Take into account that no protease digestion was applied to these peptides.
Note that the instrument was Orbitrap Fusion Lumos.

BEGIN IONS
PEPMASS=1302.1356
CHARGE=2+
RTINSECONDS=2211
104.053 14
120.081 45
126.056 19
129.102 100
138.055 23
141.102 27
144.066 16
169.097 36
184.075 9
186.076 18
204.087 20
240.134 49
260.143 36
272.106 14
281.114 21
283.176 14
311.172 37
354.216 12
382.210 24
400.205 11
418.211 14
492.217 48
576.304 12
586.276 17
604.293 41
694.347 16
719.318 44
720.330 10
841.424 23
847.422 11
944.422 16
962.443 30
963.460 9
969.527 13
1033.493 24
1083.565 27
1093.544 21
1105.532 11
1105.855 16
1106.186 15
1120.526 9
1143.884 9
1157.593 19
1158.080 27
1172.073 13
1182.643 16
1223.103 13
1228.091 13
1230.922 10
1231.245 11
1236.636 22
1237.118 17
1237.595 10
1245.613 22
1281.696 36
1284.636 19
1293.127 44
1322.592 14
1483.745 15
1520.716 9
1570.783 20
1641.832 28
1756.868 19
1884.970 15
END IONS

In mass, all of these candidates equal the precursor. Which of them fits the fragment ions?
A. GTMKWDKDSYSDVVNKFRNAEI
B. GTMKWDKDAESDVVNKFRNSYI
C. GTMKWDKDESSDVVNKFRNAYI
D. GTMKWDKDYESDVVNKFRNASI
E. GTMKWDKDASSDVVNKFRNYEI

GTMKWDKDASSDVVNKFRNYEI, choice E. Per candidate, the matched b and y ions number 12 for A, 13 for B, 11 for C, 11 for D and 24 for E.

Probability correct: 99%
Identified fragments:
104.053 → imm(M)
120.081 → imm(F)
260.143 → internal MK
272.106 → b3-18
400.205 → b4-18
418.211 → b4
576.304 → a5
586.276 → b5-18
604.293 → b5
694.347 → y5
719.318 → b6
841.424 → y6
847.422 → b7
944.422 → b8-18
962.443 → b8
969.527 → y7
1033.493 → b9
1083.565 → y8
1093.544 → y18^2
1120.526 → b10
1157.593 → y19^2
1172.073 → b20^2
1182.643 → y9
1223.103 → y20^2
1228.091 → b21-17^2
1281.696 → y10
1293.127 → precursor-18^2
1322.592 → b12
1483.745 → y12
1520.716 → b14
1570.783 → y13
1641.832 → y14
1756.868 → y15
1884.970 → y16